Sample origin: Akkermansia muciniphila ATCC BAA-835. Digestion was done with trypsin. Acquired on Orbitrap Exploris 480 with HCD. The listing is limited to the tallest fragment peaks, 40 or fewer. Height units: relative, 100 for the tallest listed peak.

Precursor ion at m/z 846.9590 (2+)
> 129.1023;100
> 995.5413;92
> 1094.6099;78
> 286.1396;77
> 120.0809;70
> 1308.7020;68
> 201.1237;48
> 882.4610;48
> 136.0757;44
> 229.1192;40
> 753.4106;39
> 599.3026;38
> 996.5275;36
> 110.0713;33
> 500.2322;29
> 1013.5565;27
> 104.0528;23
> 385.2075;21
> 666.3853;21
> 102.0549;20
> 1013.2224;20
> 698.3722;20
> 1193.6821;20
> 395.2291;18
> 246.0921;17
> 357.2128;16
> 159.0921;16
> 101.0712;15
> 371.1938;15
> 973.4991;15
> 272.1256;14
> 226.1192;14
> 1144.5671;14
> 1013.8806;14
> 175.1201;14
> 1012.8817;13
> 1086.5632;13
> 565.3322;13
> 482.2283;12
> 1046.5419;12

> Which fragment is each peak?
395.2291: y3; 565.3322: y5; 666.3853: y6; 753.4106: y7; 882.4610: y8; 995.5413: y9; 1094.6099: y10; 1193.6821: y11; 1308.7020: y12; 229.1192: b2; 286.1396: b3; 385.2075: b4; 500.2322: b5; 599.3026: b6; 698.3722: b7; 129.1023: y1-H2O; 482.2283: b5-H2O; 201.1237: a2; 357.2128: a4; 272.1256: int(GVD); 371.1938: int(GVDV); 102.0549: imm E; 120.0809: imm F

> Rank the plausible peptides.
DLGVDVVLESTGLFTK
Estimated confidence: 0.99

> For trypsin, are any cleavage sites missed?
No.

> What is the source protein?
Glyceraldehyde-3-phosphate dehydrogenase (Amuc_1417, B2UKW7), residues 86 to 101.